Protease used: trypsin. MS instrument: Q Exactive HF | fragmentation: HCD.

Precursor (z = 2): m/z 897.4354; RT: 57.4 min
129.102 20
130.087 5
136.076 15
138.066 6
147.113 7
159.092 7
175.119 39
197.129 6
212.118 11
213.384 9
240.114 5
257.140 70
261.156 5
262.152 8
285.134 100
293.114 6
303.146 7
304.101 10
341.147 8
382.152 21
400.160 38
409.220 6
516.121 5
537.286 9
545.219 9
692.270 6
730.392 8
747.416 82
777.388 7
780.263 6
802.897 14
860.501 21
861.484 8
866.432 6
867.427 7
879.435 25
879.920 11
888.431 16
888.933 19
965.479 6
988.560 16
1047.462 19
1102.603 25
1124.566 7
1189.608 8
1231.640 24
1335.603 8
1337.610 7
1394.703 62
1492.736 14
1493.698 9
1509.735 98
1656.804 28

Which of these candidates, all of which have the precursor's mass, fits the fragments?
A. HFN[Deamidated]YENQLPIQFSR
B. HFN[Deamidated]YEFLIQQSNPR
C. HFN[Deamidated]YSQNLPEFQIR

A fits best.

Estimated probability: 0.99
Matched peaks: y1 175.119, y2 262.152, y3 409.220, y4 537.286, y6 747.416, y7 860.501, y8 988.560, y9 1102.603, y10 1231.640, y11 1394.703, y12 1509.735, y13 1656.804, b2 285.134, b3 400.160, b5 692.270, b8 1047.462, y6-NH3 730.392, b3-H2O 382.152, b4-H2O 545.219, a2 257.140, p-H2O++ 888.431, p-NH3++ 888.933, internal-YE 293.114, immonium Y 136.076